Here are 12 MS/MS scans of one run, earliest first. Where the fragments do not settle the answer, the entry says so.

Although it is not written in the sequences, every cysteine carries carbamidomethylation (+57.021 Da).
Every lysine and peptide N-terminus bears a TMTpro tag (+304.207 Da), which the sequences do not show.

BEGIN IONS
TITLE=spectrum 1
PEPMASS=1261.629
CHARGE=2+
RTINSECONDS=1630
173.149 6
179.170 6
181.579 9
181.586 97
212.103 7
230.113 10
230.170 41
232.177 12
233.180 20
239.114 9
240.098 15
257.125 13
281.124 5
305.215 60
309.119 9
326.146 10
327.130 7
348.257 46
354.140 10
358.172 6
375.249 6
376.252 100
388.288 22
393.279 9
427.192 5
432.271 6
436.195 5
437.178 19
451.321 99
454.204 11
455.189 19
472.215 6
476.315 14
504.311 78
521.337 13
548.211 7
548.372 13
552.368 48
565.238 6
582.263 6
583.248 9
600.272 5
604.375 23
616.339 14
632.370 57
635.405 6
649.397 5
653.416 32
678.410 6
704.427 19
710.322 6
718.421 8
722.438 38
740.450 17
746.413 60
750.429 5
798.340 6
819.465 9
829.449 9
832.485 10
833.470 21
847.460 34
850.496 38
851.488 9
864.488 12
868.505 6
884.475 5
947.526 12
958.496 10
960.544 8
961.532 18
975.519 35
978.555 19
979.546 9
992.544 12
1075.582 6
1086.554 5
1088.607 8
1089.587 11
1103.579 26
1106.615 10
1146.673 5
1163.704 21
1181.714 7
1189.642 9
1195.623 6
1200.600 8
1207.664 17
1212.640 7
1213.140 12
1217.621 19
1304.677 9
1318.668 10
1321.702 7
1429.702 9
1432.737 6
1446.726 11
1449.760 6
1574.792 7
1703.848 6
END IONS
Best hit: AQQNTQQNTQQQS(+79.97)TTK (95%)
Cleavage: one end was not made by the enzyme
Explained peaks: 212.103 int(TQ-H2O), 230.113 int(TQ), 257.125 int(QQ), 305.215 cleaved tag, 348.257 a1, 358.172 int(TQQ), 376.252 b1, 451.321 y1, 472.215 int(QQNT), 476.315 a2, 504.311 b2, 552.368 y2, 604.375 a3, 632.370 b3, 635.405 y3-H2O, 653.416 y3, 718.421 a4, 722.438 y4-H3PO4, 746.413 b4, 819.465 a5, 829.449 b5-H2O, 847.460 b5, 850.496 y5-H3PO4, 947.526 a6, 958.496 b6-NH3, 975.519 b6, 978.555 y6-H3PO4, 1075.582 a7, 1086.554 b7-NH3, 1103.579 b7, 1106.615 y7-H3PO4, 1200.600 b8-NH3, 1207.664 y8-H3PO4, 1212.640 precursor-H3PO4^2, 1213.140 precursor-H3PO4^2 isotope, 1217.621 b8, 1318.668 b9, 1321.702 y9-H3PO4, 1429.702 b10-NH3, 1446.726 b10, 1449.760 y10-H3PO4, 1574.792 b11

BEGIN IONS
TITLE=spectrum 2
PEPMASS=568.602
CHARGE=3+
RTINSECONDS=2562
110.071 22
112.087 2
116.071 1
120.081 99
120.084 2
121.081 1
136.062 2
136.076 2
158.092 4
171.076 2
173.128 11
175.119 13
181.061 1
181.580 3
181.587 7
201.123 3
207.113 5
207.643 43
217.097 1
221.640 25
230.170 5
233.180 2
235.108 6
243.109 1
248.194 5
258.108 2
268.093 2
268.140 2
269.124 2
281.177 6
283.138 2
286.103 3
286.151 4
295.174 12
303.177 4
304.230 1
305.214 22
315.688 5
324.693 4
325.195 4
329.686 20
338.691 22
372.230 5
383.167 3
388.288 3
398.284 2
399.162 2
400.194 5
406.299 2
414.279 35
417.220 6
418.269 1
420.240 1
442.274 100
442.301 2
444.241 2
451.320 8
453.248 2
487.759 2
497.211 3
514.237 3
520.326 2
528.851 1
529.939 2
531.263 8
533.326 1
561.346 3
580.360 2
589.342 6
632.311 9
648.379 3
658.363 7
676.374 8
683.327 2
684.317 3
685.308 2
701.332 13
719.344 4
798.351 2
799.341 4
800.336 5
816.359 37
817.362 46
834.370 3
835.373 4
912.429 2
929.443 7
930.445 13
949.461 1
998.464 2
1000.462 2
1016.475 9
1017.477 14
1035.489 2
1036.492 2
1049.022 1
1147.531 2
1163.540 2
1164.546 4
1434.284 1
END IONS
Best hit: HFSIDS(+79.97)TNNQR with an M+1 precursor (98%)
Explained peaks: 110.071 imm. H, 112.087 imm. R-NH3, 120.081 imm. F, 158.092 y1-NH3, 173.128 int(SI-CO), 175.119 y1, 201.123 int(SI), 207.113 int(FS-CO), 217.097 int(FS-H2O), 221.640 b1^2, 235.108 int(FS), 243.109 int(NQ), 286.151 y2-NH3, 295.174 b2^2, 303.177 y2, 305.214 cleaved tag, 329.686 b3-H2O^2, 338.691 b3^2, 400.194 y3-NH3, 414.279 a1, 417.220 y3, 442.274 b1, 514.237 y4-NH3, 531.263 y4, 561.346 a2, 589.342 b2, 632.311 y5, 648.379 a3, 658.363 b3-H2O, 676.374 b3, 701.332 y6-H3PO4, 816.359 y7-H3PO4, 817.362 y7-H3PO4 isotope, 929.443 y8-H3PO4, 930.445 y8-H3PO4 isotope, 1016.475 y9-H3PO4, 1017.477 y9-H3PO4 isotope, 1163.540 y10-H3PO4, 1164.546 y10-H3PO4 isotope

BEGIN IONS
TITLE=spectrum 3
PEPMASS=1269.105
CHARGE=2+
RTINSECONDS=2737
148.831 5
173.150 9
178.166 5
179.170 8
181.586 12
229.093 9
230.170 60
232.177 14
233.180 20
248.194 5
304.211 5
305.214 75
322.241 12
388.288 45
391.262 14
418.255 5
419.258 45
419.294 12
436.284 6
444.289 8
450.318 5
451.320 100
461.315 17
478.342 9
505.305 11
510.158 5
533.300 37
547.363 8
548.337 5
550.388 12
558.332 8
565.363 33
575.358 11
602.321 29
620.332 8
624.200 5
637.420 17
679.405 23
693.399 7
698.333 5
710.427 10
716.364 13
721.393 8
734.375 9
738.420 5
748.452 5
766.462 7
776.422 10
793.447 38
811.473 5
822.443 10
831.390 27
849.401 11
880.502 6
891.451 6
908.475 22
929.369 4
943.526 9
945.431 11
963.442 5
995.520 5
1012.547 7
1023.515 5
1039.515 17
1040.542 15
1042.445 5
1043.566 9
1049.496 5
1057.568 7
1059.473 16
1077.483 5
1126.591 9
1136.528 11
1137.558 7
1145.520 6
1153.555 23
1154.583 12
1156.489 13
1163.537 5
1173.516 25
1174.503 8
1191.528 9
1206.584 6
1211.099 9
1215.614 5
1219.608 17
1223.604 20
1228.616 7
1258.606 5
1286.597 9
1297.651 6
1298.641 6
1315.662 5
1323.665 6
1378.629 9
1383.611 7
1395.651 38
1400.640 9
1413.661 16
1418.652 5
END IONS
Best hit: RNYTSNNS(+79.97)GDYNESVK with an M+1 precursor (98%)
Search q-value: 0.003
Explained peaks: 305.214 cleaved tag, 451.320 y1, 461.315 b1, 547.363 a2, 550.388 y2, 558.332 b2-NH3, 575.358 b2, 637.420 y3, 698.333 b10-H3PO4^2, 710.427 a3, 721.393 b3-NH3, 738.420 b3, 748.452 y4-H2O, 766.462 y4, 822.443 b4-NH3, 880.502 y5, 1012.547 a6, 1023.515 b6-NH3, 1040.542 b6, 1043.566 y6, 1126.591 a7, 1137.558 b7-NH3, 1154.583 b7, 1215.614 y8, 1219.608 precursor-H3PO4^2, 1223.604 b8-H3PO4, 1395.651 b10-H3PO4

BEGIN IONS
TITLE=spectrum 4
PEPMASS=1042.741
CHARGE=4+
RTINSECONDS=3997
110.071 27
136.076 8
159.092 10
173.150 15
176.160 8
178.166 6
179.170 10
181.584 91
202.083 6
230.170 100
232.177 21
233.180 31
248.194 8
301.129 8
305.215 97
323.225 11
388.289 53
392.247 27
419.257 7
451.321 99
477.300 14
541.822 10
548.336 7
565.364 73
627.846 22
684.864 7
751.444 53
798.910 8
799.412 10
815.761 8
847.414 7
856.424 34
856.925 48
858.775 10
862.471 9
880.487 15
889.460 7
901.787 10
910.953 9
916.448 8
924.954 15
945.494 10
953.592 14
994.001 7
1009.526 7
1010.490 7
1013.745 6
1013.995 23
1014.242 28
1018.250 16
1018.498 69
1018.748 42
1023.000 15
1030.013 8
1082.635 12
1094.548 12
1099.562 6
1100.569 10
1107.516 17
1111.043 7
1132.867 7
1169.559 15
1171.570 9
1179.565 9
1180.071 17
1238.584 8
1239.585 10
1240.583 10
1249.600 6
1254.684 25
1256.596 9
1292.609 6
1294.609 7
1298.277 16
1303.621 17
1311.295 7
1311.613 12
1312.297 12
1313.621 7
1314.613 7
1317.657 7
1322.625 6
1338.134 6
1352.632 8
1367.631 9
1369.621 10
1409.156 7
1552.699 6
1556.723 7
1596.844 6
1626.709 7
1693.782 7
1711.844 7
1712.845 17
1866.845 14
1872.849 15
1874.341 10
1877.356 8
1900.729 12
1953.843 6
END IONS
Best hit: SKEEGDNNNDHYKEEES(+79.97)CEEWNK with an M+1 precursor (98%)
Explained peaks: 110.071 imm. H, 136.076 imm. Y, 159.092 imm. W, 305.215 cleaved tag, 392.247 b1, 451.321 y1, 477.300 b3^2, 541.822 b4^2, 548.336 y2-NH3, 565.364 y2, 627.846 b6^2, 684.864 b7^2, 751.444 y3, 798.910 b9^2, 799.412 b9^2 isotope, 847.414 b10-H2O^2, 856.424 b10^2, 856.925 b10^2 isotope, 862.471 y4-H2O, 880.487 y4, 916.448 b11-NH3^2, 924.954 b11^2, 953.592 b3, 1009.526 y5, 1082.635 b4, 1111.043 y12-H3PO4^2, 1169.559 y6, 1179.565 y13-H3PO4^2, 1180.071 y13-H3PO4^2 isotope, 1238.584 y7-H3PO4, 1239.585 y7-H3PO4 isotope, 1240.583 y7-H3PO4 2nd isotope, 1254.684 b6, 1367.631 y8-H3PO4, 1711.844 b10, 1712.845 b10 isotope

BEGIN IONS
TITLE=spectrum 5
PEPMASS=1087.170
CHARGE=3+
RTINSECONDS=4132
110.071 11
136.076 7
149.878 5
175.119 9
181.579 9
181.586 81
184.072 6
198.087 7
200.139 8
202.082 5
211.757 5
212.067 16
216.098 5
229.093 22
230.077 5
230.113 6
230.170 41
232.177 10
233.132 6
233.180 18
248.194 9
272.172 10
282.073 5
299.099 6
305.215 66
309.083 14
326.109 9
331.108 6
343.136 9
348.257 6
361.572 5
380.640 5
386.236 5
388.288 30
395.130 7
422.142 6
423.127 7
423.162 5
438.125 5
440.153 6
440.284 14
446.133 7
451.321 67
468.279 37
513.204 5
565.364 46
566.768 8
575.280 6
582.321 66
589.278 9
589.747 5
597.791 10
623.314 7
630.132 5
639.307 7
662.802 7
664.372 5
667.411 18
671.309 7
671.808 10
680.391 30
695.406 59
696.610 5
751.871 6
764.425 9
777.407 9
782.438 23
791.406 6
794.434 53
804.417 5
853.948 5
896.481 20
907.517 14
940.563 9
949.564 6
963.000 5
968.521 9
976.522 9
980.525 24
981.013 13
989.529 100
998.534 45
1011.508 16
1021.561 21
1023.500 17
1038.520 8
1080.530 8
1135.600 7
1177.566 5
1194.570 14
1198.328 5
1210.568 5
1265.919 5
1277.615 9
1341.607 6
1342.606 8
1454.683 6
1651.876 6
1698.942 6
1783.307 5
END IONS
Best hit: YNISNDS(+79.97)NM(+15.99)IQTNNNNNINDNK with an M+1 precursor (80%); or YNISNDS(+79.97)NM(+15.99)IQTN(+0.98)NNNNINDNK (5%); or YNISNDS(+79.97)NM(+15.99)IQTNN(+0.98)NNNINDNK (5%)
Explained peaks (best match): 136.076 imm. Y, 305.215 cleaved tag, 343.136 int(NNN), 440.284 a1, 451.321 y1, 468.279 b1, 565.364 y2, 582.321 b2, 667.411 a3, 680.391 y3, 695.406 b3, 764.425 b4-H2O, 777.407 y4-NH3, 782.438 b4, 794.434 y4, 896.481 b5, 907.517 y5, 1011.508 b6, 1021.561 y6, 1080.530 b7-H3PO4, 1135.600 y7, 1194.570 b8-H3PO4, 1341.607 b9-H3PO4, 1342.606 b9-H3PO4 isotope, 1454.683 b10-H3PO4

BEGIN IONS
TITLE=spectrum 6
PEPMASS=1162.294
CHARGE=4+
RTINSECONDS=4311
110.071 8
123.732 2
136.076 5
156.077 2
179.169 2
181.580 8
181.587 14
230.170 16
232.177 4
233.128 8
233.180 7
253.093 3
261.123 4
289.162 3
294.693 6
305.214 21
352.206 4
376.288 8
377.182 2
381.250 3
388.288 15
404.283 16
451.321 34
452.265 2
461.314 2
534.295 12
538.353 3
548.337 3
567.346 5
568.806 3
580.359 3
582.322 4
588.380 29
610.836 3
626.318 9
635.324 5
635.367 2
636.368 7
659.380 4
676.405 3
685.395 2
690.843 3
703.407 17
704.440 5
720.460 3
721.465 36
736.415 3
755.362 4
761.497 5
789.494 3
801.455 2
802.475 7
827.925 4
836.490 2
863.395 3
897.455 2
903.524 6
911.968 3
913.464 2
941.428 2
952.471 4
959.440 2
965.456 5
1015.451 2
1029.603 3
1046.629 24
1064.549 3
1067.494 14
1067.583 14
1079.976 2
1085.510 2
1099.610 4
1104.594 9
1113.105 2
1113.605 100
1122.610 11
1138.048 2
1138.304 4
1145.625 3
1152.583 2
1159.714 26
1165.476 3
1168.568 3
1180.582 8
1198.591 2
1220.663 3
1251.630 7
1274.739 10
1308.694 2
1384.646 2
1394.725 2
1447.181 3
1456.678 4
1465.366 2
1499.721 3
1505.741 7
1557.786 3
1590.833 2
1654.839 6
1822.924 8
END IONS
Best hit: RTNIYDS(+79.97)DEESESSEETSKDPYSSGPYTVDHK with an M+1 precursor (98%)
Explained peaks: 110.071 imm. H, 136.076 imm. Y, 294.693 y2^2, 305.214 cleaved tag, 352.206 y3^2, 451.321 y1, 452.265 y5^2, 461.314 b1, 534.295 b6^2, 568.806 b7-H3PO4^2, 582.322 y7^2, 588.380 y2, 610.836 y8^2, 626.318 b8-H3PO4^2, 635.367 int(SKD), 636.368 int(SKD) isotope, 659.380 b3-NH3, 676.405 b3, 685.395 y3-H2O, 690.843 b9-H3PO4^2, 703.407 y3, 736.415 int(TSKD), 755.362 b10-H3PO4^2, 761.497 a4, 789.494 b4, 802.475 y4, 827.925 y12^2, 863.395 b12-H3PO4^2, 903.524 y5, 959.440 b19^3, 1067.583 b6, 1145.625 y7-H2O, 1220.663 y8, 1251.630 b8-H3PO4, 1394.725 y10, 1447.181 b20-H3PO4^2, 1557.786 y11, 1654.839 y12

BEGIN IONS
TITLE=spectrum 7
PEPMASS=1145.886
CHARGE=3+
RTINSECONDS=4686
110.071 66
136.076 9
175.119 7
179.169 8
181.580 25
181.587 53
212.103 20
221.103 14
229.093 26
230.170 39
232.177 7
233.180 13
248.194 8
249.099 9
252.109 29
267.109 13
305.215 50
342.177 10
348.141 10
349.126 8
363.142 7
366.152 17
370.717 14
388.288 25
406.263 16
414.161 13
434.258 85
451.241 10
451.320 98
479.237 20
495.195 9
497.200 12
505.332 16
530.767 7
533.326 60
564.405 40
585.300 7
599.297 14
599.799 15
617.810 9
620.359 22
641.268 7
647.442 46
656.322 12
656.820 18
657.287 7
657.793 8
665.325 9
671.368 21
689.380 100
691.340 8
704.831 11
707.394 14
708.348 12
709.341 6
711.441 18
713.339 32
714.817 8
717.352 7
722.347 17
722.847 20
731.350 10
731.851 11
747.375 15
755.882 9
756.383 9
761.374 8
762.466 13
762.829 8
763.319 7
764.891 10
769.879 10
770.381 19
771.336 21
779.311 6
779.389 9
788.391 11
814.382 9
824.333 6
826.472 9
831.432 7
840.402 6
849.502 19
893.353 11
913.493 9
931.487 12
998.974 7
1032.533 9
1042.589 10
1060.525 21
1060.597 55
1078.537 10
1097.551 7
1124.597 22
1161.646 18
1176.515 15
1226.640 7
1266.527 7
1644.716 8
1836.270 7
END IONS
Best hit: EVSS(+79.97)PYEHNNIVENNVTPNSDM(+15.99)LK with an M+1 precursor (98%)
Explained peaks: 110.071 imm. H, 136.076 imm. Y, 305.215 cleaved tag, 342.177 int(NNI), 366.152 int(HNN), 406.263 a1, 414.161 int(PNSD), 434.258 b1, 451.320 y1, 479.237 int(HNNI), 495.195 int(EHNN), 505.332 a2, 533.326 b2, 564.405 y2, 620.359 b3, 641.268 int(PYEHN), 647.442 y3-CH4SO, 657.287 b8^2, 657.793 b8^2 isotope, 665.325 b9-H3PO4^2, 689.380 b4-H3PO4, 711.441 y3, 722.347 b10-H3PO4^2, 722.847 b10-H3PO4^2 isotope, 762.466 y4-CH4SO, 762.829 b10-NH3^2, 771.336 b10^2, 826.472 y4, 849.502 y5-CH4SO, 913.493 y5, 1060.597 y7-CH4SO, 1078.537 b7-H3PO4, 1124.597 y7, 1161.646 y8-CH4SO, 1176.515 b7

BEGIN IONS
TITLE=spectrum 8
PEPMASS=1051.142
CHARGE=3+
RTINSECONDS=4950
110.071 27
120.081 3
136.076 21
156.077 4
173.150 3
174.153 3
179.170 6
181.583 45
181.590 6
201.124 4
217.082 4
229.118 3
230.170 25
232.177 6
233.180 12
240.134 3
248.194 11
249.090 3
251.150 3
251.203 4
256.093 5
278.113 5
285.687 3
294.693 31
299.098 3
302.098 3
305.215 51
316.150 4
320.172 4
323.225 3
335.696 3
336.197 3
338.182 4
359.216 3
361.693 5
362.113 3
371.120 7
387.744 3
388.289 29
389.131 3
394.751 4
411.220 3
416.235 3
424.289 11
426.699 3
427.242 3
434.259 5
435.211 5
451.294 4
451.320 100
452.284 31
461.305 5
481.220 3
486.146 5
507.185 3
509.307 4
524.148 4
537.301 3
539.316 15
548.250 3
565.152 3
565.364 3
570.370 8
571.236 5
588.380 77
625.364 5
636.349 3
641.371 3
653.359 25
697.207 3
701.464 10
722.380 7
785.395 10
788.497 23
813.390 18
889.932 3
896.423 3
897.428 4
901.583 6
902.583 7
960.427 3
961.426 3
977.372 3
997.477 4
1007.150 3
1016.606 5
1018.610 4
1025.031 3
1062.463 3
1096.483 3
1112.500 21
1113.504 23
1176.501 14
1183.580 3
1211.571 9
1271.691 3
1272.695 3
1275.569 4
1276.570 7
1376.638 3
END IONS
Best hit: FSNCM(+15.99)TDVYNNDS(+79.97)GEDISIHK with an M+1 precursor (95%)
Explained peaks: 110.071 imm. H, 120.081 imm. F, 136.076 imm. Y, 201.124 int(IS), 217.082 int(TD), 229.118 int(DI), 249.090 int(M(+15.99)T), 251.150 int(IH), 278.113 int(YN), 294.693 y2^2, 302.098 int(GED), 305.215 cleaved tag, 316.150 int(TDV), 320.172 int(SIH-H2O), 338.182 int(SIH), 362.113 int(SNC), 394.751 y4^2, 424.289 a1, 451.294 y5^2, 451.320 y1, 452.284 b1, 507.185 int(YNND), 524.148 int(CM(+15.99)TD), 539.316 b2, 570.370 y2-H2O, 588.380 y2, 625.364 a3, 636.349 y9-H3PO4^2, 653.359 b3, 701.464 y3, 785.395 a4, 788.497 y4, 813.390 b4, 896.423 b5-CH4SO, 897.428 b5-CH4SO isotope, 901.583 y5, 902.583 y5 isotope, 960.427 b5, 961.426 b5 isotope, 997.477 b6-CH4SO, 1016.606 y6, 1112.500 b7-CH4SO, 1113.504 b7-CH4SO isotope, 1176.501 b7, 1211.571 b8-CH4SO, 1271.691 y9-H3PO4, 1272.695 y9-H3PO4 isotope, 1275.569 b8, 1276.570 b8 isotope

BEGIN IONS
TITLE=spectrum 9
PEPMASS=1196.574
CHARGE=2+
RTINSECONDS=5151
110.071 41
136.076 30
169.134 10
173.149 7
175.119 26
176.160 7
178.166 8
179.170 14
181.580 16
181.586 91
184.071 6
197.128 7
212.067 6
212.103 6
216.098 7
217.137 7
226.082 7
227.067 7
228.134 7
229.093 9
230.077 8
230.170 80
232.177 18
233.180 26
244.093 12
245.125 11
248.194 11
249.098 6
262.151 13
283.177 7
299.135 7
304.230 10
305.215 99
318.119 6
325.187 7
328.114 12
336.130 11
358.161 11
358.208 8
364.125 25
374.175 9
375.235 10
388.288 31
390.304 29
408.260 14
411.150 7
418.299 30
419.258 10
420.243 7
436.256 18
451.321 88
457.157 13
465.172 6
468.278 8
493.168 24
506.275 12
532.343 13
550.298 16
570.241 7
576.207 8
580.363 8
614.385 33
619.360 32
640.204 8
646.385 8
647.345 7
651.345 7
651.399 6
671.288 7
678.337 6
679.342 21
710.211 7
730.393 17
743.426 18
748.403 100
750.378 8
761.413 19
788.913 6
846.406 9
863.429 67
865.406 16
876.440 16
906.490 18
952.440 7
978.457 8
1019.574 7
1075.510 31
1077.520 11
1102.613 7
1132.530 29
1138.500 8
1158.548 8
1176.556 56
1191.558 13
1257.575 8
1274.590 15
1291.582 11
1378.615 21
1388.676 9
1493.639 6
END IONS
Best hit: LNNDDSNNT(+79.97)IYEYK with an M+1 precursor (98%)
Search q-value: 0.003
Explained peaks: 136.076 imm. Y, 305.215 cleaved tag, 390.304 a1, 418.299 b1, 451.321 y1, 532.343 b2, 614.385 y2, 646.385 b3, 743.426 y3, 761.413 b4, 876.440 b5, 906.490 y4, 1019.574 y5, 1077.520 b7, 1102.613 y6-H3PO4, 1191.558 b8, 1274.590 b9-H3PO4

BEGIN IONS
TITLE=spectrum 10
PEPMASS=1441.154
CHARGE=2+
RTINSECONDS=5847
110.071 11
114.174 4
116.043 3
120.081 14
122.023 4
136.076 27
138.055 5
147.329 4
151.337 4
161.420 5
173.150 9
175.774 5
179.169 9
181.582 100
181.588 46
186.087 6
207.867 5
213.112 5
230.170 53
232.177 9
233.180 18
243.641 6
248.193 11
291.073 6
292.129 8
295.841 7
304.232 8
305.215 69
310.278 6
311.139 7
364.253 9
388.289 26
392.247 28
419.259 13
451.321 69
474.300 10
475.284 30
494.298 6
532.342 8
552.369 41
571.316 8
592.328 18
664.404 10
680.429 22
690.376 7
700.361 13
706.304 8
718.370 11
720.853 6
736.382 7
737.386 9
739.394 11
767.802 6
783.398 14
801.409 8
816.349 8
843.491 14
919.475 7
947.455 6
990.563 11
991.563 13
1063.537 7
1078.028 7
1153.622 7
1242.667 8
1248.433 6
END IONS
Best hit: ST(+79.97)NEM(+15.99)YVNADDSYFYQTK with an M+1 precursor (70%); or S(+79.97)TNEM(+15.99)YVNADDSYFYQTK with an M+1 precursor (10%); or STNEM(+15.99)Y(+79.97)VNADDSYFYQTK with an M+1 precursor (5%); or STNEM(+15.99)YVNADDS(+79.97)YFYQTK with an M+1 precursor (5%)
Explained peaks (best match): 120.081 imm. F, 136.076 imm. Y, 305.215 cleaved tag, 364.253 a1, 392.247 b1, 451.321 y1, 475.284 b2-H3PO4, 552.369 y2, 680.429 y3, 718.370 b4-H3PO4, 816.349 b4, 843.491 y4, 990.563 y5, 991.563 y5 isotope, 1153.622 y6

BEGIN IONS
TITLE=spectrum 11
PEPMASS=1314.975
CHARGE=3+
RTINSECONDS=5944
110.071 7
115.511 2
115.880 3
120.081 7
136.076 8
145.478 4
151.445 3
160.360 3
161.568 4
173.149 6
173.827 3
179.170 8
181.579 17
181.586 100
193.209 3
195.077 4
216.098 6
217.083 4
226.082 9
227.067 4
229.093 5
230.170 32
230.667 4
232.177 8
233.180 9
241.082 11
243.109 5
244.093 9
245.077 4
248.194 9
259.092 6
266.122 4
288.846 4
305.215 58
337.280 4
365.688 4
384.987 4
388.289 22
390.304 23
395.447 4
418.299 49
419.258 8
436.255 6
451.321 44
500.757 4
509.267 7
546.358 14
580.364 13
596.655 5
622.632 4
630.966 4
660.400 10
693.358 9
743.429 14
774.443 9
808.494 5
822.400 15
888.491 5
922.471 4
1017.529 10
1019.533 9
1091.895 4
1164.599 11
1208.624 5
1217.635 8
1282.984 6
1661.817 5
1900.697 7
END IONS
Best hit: IQNNNEFIS(+79.97)EQADIENIRNSQEEVYEK with an M+1 precursor (45%); or IQNNNEFISEQADIENIRNS(+79.97)QEEVYEK with an M+1 precursor (35%)
Explained peaks (best match): 120.081 imm. F, 136.076 imm. Y, 305.215 cleaved tag, 390.304 a1, 418.299 b1, 451.321 y1, 546.358 b2, 580.364 y2, 660.400 b3, 743.429 y3, 774.443 b4, 888.491 b5, 1017.529 b6, 1019.533 y14-NH3^2, 1164.599 b7

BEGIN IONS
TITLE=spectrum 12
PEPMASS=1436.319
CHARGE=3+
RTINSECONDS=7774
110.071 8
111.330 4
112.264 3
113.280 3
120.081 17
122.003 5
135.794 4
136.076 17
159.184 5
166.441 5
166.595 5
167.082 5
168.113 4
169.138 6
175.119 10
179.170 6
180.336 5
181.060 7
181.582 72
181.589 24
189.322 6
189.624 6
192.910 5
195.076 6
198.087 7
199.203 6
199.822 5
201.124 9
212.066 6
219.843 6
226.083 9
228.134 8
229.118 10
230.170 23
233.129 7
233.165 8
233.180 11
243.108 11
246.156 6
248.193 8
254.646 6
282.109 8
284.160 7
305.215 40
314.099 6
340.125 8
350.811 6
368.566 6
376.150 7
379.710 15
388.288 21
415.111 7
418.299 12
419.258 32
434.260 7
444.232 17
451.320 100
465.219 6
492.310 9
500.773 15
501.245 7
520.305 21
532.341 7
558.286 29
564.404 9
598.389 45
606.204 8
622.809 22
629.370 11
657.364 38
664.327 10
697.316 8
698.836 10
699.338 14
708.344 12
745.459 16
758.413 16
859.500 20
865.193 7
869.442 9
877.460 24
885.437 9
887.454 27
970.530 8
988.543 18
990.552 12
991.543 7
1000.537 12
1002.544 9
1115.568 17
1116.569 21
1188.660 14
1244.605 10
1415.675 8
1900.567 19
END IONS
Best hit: NTHTELDET(+79.97)SIQNNLDSPYDDDSESLENFFK with an M+1 precursor (60%); or NTHTELDETSIQNNLDS(+79.97)PYDDDSESLENFFK with an M+1 precursor (20%); or NTHTELDETS(+79.97)IQNNLDSPYDDDSESLENFFK with an M+1 precursor (15%)
Explained peaks (best match): 110.071 imm. H, 120.081 imm. F, 136.076 imm. Y, 201.124 int(SI), 228.134 int(NL), 229.118 int(LD), 243.108 int(QN), 305.215 cleaved tag, 376.150 int(PYD), 379.710 b4^2, 419.258 b1, 444.232 b5^2, 451.320 y1, 492.310 a2, 500.773 b6^2, 520.305 b2, 558.286 b7^2, 598.389 y2, 606.204 int(PYDDD), 622.809 b8^2, 629.370 a3, 657.364 b3, 664.327 b9-H3PO4^2, 745.459 y3, 758.413 b4, 859.500 y4, 869.442 b5-H2O, 885.437 b13-H3PO4^2, 887.454 b5, 970.530 y5-H2O, 988.543 y5, 1000.537 b6, 1115.568 b7, 1116.569 b7 isotope, 1188.660 y7, 1244.605 b8

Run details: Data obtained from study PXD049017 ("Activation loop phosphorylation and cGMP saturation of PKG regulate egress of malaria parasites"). Taxon: Plasmodium falciparum 3D7. The sample: strain: 3D7; material: schizonts; treatment: compound 2 for 2 h then washout for 15 min; extract: phosphopeptides (SMOAC TiO2 and Fe-NTA), high pH reversed-phase fraction; tmt mix: PKG-GFP control, pkg T695A and pkg T695E lines (rapamycin treated), 3 biological x 2 technical replicates; fraction: 4. The protease here was trypsin. MS/MS on Orbitrap Eclipse, fragmentation by HCD.